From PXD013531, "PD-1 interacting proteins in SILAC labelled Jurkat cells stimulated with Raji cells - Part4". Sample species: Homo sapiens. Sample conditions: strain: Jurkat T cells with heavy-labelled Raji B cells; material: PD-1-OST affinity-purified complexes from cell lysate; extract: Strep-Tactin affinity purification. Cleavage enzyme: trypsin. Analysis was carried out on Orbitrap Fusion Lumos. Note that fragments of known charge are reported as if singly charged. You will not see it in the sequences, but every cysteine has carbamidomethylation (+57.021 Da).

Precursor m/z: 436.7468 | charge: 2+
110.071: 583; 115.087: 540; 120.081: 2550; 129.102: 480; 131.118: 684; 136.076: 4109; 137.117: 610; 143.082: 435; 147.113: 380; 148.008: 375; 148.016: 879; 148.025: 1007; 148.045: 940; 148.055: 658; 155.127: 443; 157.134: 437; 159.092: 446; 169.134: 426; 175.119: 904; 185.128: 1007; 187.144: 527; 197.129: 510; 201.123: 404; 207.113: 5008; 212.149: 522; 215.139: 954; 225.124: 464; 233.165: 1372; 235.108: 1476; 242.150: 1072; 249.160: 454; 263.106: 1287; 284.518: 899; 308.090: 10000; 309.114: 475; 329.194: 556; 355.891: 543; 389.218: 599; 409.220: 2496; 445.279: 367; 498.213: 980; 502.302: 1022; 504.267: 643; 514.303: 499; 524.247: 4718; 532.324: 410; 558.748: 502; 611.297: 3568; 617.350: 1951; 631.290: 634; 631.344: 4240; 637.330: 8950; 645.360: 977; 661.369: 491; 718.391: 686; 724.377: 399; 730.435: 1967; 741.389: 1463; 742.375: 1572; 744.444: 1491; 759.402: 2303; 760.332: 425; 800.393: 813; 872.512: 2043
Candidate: LQELFGR[Label:13C(6)15N(4)]
Chance of being right: 95%
Could also be: none
Modified residues: a heavy SILAC label on R7 | Elemental formula: C33[13C]6H63N7[15N]4O11 | Theoretical neutral mass: 871.4791 Da | Mass error: -0.1 ppm | Intensity explained: 18% | Observed mass: 871.479 Da
Identified fragments: 185.128 y1, 389.218 y3, 502.302 y4, 759.402 y6, 242.150 b2, 631.344 b5, 741.389 y6-H2O, 742.375 y6-NH3, 225.124 b2-NH3, 120.081 imm(F)